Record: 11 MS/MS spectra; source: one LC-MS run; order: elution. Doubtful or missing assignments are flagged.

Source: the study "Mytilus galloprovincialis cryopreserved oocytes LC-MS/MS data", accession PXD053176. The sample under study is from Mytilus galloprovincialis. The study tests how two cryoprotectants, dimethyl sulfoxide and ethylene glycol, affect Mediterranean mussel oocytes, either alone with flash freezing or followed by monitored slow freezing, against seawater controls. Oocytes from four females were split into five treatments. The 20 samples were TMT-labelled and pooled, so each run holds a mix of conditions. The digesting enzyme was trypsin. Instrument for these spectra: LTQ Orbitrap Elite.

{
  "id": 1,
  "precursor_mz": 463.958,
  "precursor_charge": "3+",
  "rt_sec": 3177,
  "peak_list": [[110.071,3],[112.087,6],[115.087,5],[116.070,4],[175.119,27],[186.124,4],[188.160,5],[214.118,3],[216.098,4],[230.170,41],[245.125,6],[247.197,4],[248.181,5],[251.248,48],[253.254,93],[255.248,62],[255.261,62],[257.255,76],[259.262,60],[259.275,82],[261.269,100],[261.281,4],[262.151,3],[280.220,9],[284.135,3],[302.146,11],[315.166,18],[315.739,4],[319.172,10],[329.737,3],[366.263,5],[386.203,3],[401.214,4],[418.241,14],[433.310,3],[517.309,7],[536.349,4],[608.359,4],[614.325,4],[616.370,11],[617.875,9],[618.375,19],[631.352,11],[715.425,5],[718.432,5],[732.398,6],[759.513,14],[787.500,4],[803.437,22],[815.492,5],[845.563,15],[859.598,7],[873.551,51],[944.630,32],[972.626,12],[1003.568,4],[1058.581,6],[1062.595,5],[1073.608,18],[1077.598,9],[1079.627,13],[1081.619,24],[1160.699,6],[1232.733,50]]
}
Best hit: (tmt)-K(tmt)ATNVVGSR
Probability: 99%
Could also be: -
Backbone bonds with an ion: 8 of 8
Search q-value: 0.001
Explained peaks: imm. R-NH3 112.087 | y(1) 175.119 | whole tag 230.170 | y(2)-NH3 245.125 | y(2) 262.151 | y(3)-NH3 302.146 | y(3) 319.172 | b(2)^2+ 329.737 | y(4)-NH3 401.214 | y(4) 418.241 | y(5) 517.309 | b(6)^2+ 536.349 | y(6)-NH3 614.325 | y(6) 631.352 | y(7) 732.398 | b(3) 759.513 | y(8) 803.437 | a(4) 845.563 | b(4) 873.551 | a(5) 944.630 | b(5) 972.626

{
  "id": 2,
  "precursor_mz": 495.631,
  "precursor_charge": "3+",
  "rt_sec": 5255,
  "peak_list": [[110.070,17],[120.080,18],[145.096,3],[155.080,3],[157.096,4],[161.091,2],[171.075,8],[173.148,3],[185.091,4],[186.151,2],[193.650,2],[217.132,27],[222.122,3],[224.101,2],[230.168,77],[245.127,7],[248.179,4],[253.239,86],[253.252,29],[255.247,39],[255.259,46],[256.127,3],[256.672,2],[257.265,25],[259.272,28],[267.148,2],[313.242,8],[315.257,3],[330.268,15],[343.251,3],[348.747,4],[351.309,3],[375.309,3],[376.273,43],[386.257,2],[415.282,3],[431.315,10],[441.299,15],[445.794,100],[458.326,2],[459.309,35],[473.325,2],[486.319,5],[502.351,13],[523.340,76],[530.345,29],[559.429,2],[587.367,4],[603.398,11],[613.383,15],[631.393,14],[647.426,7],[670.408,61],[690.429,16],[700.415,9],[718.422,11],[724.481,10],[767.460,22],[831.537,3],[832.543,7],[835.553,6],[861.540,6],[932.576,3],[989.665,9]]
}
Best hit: K(tmt)TATSPFFK(tmt)
Probability: 95%
Could also be: -
Backbone bonds with an ion: 7 of 8
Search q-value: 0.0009
Explained peaks: imm. F 120.080 | whole tag 230.168 | b(3)-H2O^2+ 256.672 | a(1) 330.268 | y(1) 376.273 | a(2) 431.315 | b(2)-H2O 441.299 | b(2) 459.309 | a(3) 502.351 | y(2) 523.340 | b(3) 530.345 | a(4) 603.398 | b(4)-H2O 613.383 | b(4) 631.393 | y(3) 670.408 | a(5) 690.429 | b(5)-H2O 700.415 | b(5) 718.422 | y(4) 767.460

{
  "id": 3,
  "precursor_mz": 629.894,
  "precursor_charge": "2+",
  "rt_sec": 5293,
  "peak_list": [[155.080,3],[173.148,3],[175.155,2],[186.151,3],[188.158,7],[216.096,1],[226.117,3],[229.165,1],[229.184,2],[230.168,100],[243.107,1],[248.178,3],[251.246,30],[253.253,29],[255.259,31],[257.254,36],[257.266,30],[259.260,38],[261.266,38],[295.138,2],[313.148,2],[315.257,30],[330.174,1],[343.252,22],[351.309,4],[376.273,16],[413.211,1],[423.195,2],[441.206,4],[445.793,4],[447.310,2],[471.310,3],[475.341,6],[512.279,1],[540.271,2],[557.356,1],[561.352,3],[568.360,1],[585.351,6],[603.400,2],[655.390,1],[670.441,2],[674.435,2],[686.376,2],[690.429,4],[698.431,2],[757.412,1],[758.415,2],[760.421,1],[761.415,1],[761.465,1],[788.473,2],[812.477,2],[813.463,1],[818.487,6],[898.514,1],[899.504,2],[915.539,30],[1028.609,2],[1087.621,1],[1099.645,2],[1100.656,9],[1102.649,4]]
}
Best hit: (tmt)-IPGASQVK(tmt) as its M+1 isotope
Probability: 98%
Could also be: -
Backbone bonds with an ion: 7 of 7
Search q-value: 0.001
Explained peaks: int GAS 216.096 | int PGA 226.117 | whole tag 230.168 | int PGAS 313.148 | a(1) 315.257 | b(1) 343.252 | y(1) 376.273 | int PGASQ 441.206 | y(2) 475.341 | int PGASQV 540.271 | b(4) 568.360 | y(3) 603.400 | b(5) 655.390 | y(4) 690.429 | y(5) 761.465 | y(6) 818.487 | y(7)-NH3 898.514 | y(7) 915.539
Probable co-eluting peptide: (tmt)-LQNLNAK(tmt) [z=2] - y(2) 447.310 | b(2) 471.310 | y(3) 561.352 | b(3) 585.351 | y(4) 674.435 | b(4) 698.431 | y(5) 788.473 | b(5) 812.477

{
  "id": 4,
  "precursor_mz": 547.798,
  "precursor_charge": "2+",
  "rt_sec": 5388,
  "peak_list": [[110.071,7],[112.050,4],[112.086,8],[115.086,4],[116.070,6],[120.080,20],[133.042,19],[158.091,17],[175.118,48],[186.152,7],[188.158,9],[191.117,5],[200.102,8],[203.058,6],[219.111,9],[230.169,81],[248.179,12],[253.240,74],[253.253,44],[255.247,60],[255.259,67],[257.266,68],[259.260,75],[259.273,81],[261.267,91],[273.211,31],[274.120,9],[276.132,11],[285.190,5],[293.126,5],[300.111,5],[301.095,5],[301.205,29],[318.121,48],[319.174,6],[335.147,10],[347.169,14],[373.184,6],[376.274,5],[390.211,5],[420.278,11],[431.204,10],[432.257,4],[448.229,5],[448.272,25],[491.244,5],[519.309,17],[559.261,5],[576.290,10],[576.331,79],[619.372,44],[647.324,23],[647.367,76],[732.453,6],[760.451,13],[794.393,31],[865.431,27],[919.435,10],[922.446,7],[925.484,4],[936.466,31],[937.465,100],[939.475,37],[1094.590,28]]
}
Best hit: (tmt)-AFAGALC(cam)R
Probability: 99%
Could also be: -
Backbone bonds with an ion: 7 of 7
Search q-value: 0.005
Explained peaks: imm. R-NH3 112.086 | imm. F 120.080 | imm. C(cam) 133.042 | y(1)-NH3 158.091 | y(1) 175.118 | int AGA 200.102 | whole tag 230.169 | a(1) 273.211 | int FAG 276.132 | b(1) 301.205 | y(2)-NH3 318.121 | y(2) 335.147 | int FAGA 347.169 | a(2) 420.278 | y(3)-NH3 431.204 | y(3) 448.229 | b(2) 448.272 | b(3) 519.309 | y(5)-NH3 559.261 | y(5) 576.290 | b(4) 576.331 | a(5) 619.372 | y(6) 647.324 | b(5) 647.367 | a(6) 732.453 | b(6) 760.451 | y(7) 794.393 | precursor 1094.590

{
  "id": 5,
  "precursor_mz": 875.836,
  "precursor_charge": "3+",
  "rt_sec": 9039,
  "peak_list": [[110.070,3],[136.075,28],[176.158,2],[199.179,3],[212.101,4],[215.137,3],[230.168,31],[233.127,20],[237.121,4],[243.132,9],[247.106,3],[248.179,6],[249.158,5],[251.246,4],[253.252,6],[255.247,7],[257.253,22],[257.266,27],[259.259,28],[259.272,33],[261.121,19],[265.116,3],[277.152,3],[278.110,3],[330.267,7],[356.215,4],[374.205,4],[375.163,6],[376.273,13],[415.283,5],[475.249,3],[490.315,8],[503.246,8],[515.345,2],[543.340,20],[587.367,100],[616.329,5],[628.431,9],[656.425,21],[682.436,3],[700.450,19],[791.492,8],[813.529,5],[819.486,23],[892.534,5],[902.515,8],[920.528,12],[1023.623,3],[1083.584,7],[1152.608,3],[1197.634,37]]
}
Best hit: K(tmt)GQLYTYNPYIEIIIPNK(tmt)
Probability: 98%
Could also be: -
Backbone bonds with an ion: 12 of 17
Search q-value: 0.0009
Explained peaks: imm. Y 136.075 | int NP 212.101 | int IE-CO 215.137 | whole tag 230.168 | int PY-CO 233.127 | int YT-CO 237.121 | int IE 243.132 | int YT-H2O 247.106 | int LY-CO 249.158 | int PY 261.121 | int YT 265.116 | int LY 277.152 | int YN 278.110 | a(1) 330.267 | int IEI 356.215 | int PYI 374.205 | int YNP 375.163 | y(1) 376.273 | b(2) 415.283 | y(2) 490.315 | int PYIE 503.246 | a(3) 515.345 | b(3) 543.340 | y(3) 587.367 | int PYIEI 616.329 | a(4) 628.431 | b(4) 656.425 | y(4)-H2O 682.436 | y(4) 700.450 | a(5) 791.492 | y(5) 813.529 | b(5) 819.486 | a(6) 892.534 | b(6)-H2O 902.515 | b(6) 920.528 | b(7) 1083.584 | b(8) 1197.634

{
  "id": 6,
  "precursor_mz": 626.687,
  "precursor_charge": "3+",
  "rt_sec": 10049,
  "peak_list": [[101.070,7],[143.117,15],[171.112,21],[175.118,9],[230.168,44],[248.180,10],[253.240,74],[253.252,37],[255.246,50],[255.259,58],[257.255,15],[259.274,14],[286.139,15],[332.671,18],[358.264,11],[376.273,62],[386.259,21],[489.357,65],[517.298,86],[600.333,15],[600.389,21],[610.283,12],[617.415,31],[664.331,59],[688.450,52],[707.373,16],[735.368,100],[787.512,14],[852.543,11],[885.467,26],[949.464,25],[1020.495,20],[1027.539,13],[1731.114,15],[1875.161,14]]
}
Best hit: (tmt)-GVMM(ox)AVDAAVAQLK(tmt)
Probability: 75%
Could also be: -
Explained peaks: imm. Q 101.070 | int AV-CO 143.117 | int AV 171.112 | whole tag 230.168 | int AVD 286.139 | a(2) 358.264 | y(1) 376.273 | b(2) 386.259 | y(2) 489.357 | b(3) 517.298 | b(4)-CH4SO 600.333 | y(3)-NH3 600.389 | y(3) 617.415 | b(4) 664.331 | y(4) 688.450 | a(5) 707.373 | b(5) 735.368 | y(5) 787.512 | b(7)-CH4SO 885.467 | b(7) 949.464 | b(8) 1020.495 | b(9)-CH4SO 1027.539

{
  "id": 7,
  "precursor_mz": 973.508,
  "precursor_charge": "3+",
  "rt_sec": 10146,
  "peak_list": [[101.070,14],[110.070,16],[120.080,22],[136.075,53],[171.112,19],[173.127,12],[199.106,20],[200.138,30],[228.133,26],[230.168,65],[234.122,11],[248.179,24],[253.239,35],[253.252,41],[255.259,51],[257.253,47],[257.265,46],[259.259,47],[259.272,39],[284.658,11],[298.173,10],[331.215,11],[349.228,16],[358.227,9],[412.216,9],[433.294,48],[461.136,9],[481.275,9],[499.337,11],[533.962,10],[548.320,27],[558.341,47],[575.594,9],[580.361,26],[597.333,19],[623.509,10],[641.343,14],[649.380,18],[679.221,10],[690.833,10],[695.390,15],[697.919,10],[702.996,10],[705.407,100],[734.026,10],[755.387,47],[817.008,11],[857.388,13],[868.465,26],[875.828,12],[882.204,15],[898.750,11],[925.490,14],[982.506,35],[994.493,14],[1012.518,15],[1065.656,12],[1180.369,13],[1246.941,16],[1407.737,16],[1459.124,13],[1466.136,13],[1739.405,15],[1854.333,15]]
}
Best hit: (tmt)-QSLFYNQALPTVNFQNFQN(deam)GK(tmt) as its M+1 isotope
Probability: 30%
Could also be: -
Explained peaks: imm. Q 101.070 | imm. F 120.080 | imm. Y 136.075 | whole tag 230.168 | int PTV 298.173 | b(1) 358.227 | int PTVN 412.216 | y(2) 433.294 | y(3) 548.320 | b(3) 558.341 | b(4) 705.407 | b(5) 868.465 | b(6) 982.506

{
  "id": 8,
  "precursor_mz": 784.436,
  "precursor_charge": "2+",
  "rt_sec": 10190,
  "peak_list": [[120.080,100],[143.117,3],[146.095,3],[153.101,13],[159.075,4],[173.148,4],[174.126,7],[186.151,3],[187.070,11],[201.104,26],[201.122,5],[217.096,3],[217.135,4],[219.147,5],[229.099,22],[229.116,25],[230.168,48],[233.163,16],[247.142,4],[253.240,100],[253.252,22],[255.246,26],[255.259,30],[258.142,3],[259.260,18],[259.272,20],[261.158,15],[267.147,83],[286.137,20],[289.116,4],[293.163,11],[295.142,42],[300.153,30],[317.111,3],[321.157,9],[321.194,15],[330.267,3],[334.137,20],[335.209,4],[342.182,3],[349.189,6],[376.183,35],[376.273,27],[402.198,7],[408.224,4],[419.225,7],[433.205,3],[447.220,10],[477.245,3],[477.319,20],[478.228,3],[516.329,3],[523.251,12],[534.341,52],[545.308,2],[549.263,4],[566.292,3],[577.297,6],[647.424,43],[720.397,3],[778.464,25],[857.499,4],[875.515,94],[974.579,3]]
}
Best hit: FFLDAVPMLGTK(tmt)
Probability: 99%
Could also be: -
Backbone bonds with an ion: 10 of 11
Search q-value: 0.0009
Explained peaks: imm. F 120.080 | int GT 159.075 | int DA 187.070 | int PM-CO 201.104 | int LD-CO 201.122 | int PM 229.099 | int LD 229.116 | whole tag 230.168 | int FL-CO 233.163 | int FL 261.158 | a(2) 267.147 | int DAV 286.137 | b(2) 295.142 | int LDA 300.153 | int PML 342.182 | int FLD 376.183 | y(1) 376.273 | b(3) 408.224 | int FLDA 447.220 | y(2) 477.319 | y(3)-H2O 516.329 | b(4) 523.251 | y(3) 534.341 | y(4) 647.424 | y(5) 778.464 | y(6)-H2O 857.499 | y(6) 875.515 | y(7) 974.579

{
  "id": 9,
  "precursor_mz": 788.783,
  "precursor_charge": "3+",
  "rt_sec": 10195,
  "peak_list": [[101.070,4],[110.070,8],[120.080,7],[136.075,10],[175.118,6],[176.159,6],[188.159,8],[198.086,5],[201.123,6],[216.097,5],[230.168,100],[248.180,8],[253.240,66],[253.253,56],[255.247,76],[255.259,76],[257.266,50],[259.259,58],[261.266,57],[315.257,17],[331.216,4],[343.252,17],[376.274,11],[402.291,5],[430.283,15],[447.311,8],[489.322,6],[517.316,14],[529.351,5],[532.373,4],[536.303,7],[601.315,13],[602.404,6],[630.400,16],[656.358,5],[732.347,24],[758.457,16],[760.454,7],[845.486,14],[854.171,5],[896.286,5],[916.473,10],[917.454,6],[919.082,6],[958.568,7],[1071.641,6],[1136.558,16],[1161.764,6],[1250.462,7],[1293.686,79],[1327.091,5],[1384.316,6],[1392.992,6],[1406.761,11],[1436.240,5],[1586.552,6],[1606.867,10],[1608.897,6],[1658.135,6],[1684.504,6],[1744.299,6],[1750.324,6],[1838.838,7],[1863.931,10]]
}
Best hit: (tmt)-ISSIQSIIPALETANQAK(tmt), carrying a sodium ion in place of a proton (+21.982 Da) at an undetermined site
Probability: 90%
Could also be: -
Explained peaks: imm. Q 101.070 | whole tag 230.168 | a(1) 315.257 | b(1) 343.252 | y(1) 376.274 | a(2) 402.291 | b(2) 430.283 | y(2) 447.311 | a(3) 489.322 | b(3) 517.316 | a(4) 602.404 | b(4) 630.400 | b(5) 758.457 | y(5) 760.454 | b(6) 845.486 | b(7) 958.568 | b(8) 1071.641 | y(10) 1293.686 | y(11) 1406.761 | y(13) 1606.867

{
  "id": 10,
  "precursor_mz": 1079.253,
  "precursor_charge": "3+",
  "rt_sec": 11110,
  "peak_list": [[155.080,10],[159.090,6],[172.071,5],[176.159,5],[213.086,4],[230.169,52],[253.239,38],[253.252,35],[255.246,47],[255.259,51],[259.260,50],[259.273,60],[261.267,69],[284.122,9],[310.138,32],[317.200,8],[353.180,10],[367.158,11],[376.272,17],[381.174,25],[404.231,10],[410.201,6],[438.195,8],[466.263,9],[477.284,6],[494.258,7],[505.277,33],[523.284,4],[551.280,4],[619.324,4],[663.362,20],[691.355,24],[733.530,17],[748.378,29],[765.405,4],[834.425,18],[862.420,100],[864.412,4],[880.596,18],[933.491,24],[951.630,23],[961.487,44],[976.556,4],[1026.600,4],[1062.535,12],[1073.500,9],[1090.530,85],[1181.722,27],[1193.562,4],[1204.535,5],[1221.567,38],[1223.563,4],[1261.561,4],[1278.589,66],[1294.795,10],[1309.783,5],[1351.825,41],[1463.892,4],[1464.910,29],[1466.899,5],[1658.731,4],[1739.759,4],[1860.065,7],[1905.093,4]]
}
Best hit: (tmt)-SSTWGNVEMGPPDAILGLTEAFK(tmt)K(tmt)
Probability: 99%
Could also be: -
Backbone bonds with an ion: 18 of 23
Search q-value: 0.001
Explained peaks: int GP 155.080 | imm. W 159.090 | int GN 172.071 | int PD 213.086 | whole tag 230.169 | int PDA 284.122 | int PPD 310.138 | b(1) 317.200 | int GPPD 367.158 | y(1) 376.272 | int PPDA 381.174 | b(2) 404.231 | a(3) 477.284 | int PPDAI 494.258 | b(3) 505.277 | a(4) 663.362 | b(4) 691.355 | y(2) 733.530 | b(5) 748.378 | a(6) 834.425 | b(6) 862.420 | y(3) 880.596 | a(7) 933.491 | y(4) 951.630 | b(7) 961.487 | a(8) 1062.535 | b(8)-NH3 1073.500 | b(8) 1090.530 | y(6) 1181.722 | b(9)-NH3 1204.535 | b(9) 1221.567 | b(10)-NH3 1261.561 | b(10) 1278.589 | y(7) 1294.795 | y(8) 1351.825 | y(9) 1464.910

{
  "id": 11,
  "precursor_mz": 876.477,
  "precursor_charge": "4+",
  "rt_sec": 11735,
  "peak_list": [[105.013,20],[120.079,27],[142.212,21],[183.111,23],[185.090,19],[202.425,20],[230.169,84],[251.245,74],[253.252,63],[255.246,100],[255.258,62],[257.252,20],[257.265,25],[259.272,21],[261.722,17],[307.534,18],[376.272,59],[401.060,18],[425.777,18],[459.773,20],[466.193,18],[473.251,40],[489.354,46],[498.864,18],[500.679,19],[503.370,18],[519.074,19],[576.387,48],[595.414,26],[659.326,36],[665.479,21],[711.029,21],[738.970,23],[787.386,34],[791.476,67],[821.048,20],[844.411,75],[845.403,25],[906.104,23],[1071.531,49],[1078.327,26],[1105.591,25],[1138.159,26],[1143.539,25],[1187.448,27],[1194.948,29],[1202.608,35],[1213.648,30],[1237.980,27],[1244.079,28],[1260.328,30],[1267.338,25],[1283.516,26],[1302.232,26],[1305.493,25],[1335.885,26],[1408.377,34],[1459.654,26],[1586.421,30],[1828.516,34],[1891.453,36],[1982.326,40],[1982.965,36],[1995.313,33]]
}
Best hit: (tmt)-ENWQGINLPENEN(deam)K(tmt)VFQLVSQSLK(tmt)
Probability: 35%
Could also be: (tmt)-ENWQGINLPEN(deam)ENK(tmt)VFQLVSQSLK(tmt) - 35%; (tmt)-ENWQGINLPENENK(tmt)VFQ(deam)LVSQSLK(tmt) - 10%; (tmt)-ENWQGINLPENENK(tmt)VFQLVSQSLK(tmt) as its M+1 isotope - 5%
Explained peaks for the leading candidate: imm. F 120.079 | whole tag 230.169 | y(1) 376.272 | b(2) 473.251 | y(2) 489.354 | y(3) 576.387 | b(3) 659.326 | b(4) 787.386 | y(5) 791.476 | b(5) 844.411 | b(7) 1071.531